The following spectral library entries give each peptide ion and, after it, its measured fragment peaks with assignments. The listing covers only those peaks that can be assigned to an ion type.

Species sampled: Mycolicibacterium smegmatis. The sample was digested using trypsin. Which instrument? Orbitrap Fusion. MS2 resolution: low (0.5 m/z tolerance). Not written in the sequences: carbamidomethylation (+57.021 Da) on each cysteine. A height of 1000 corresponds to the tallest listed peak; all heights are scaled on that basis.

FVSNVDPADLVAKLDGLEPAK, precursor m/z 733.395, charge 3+
    mz = 120.20, rel = 426, id = immonium F
    mz = 129.17, rel = 191, id = y(1)-H2O
    mz = 147.15, rel = 90, id = y(1)
    mz = 218.25, rel = 85, id = y(2)
    mz = 219.17, rel = 1000, id = a(2)
    mz = 247.08, rel = 212, id = b(2)
    mz = 315.28, rel = 595, id = y(3)
    mz = 426.29, rel = 198, id = y(4)-H2O
    mz = 431.14, rel = 68, id = b(4)-NH3
    mz = 614.38, rel = 145, id = y(6)
    mz = 627.73, rel = 131, id = y(12)++
    mz = 720.43, rel = 88, id = y(14)++
    mz = 759.99, rel = 60, id = y(15)-H2O++
    mz = 769.25, rel = 896, id = y(15)++
    mz = 812.49, rel = 134, id = b(8)-H2O or b(16)-H2O++
    mz = 826.55, rel = 250, id = y(16)++
    mz = 842.32, rel = 109, id = y(8)
    mz = 876.43, rel = 110, id = y(17)++
    mz = 970.63, rel = 79, id = y(9)
    mz = 976.80, rel = 115, id = y(19)++
    mz = 1041.63, rel = 252, id = y(10)
    mz = 1042.65, rel = 86, id = y(10) iso1
    mz = 1140.63, rel = 159, id = y(11)
Confidence: very high